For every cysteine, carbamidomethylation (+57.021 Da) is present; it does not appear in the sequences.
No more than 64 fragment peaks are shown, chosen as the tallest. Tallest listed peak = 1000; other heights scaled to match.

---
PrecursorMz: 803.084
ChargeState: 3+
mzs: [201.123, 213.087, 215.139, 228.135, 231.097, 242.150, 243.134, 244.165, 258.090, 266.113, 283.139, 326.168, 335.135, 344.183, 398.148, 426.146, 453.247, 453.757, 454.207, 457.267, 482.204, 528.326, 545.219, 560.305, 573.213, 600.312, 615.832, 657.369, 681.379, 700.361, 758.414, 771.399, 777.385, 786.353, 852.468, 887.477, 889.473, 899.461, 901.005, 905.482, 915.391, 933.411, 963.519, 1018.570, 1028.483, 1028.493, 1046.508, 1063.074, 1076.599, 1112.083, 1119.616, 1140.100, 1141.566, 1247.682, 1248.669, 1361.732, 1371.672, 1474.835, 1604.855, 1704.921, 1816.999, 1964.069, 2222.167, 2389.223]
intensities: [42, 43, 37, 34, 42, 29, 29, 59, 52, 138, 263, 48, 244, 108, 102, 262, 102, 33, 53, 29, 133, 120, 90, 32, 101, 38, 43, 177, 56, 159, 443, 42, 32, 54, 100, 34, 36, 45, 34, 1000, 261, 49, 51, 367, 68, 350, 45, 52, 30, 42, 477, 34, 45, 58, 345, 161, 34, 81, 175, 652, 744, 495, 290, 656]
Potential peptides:
1. QGPCFLTELIQ(deam)TIFTEQRPK (99%)
Modifications: deamidation on Q11
Matched intensity: 62%
Cleavages seen: 14 of 19
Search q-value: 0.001
Ions assigned: 213.087 (internal TE-H2O), 215.139 (internal LT), 231.097 (internal TE), 243.134 (internal EL), 244.165 (y2), 258.090 (internal PC), 266.113 (b3-NH3), 283.139 (b3), 344.183 (internal LTE), 426.146 (b4-NH3), 453.247 (y7++), 457.267 (internal LTEL), 528.326 (y4), 560.305 (y9++), 573.213 (b5-NH3), 615.832 (y10-H2O++), 657.369 (y5), 681.379 (y11++), 758.414 (y6), 786.353 (b7-H2O), 887.477 (y7-H2O), 901.005 (y15-NH3++), 905.482 (y7), 915.391 (b8-H2O), 933.411 (b8), 1018.570 (y8), 1028.483 (b9-H2O), 1046.508 (b9), 1063.074 (y17++), 1119.616 (y9), 1140.100 (y19++), 1141.566 (b10-H2O), 1248.669 (y10), 1361.732 (y11), 1371.672 (b12-H2O), 1474.835 (y12), 1704.921 (y14), 2222.167 (y18)

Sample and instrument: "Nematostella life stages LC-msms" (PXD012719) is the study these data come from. The sample is from Nematostella vectensis. Peptides were produced with trypsin as the protease. MS instrument: Q Exactive. The peak lists were processed by MaxQuant, which moves fragments of known charge to their 1+ m/z.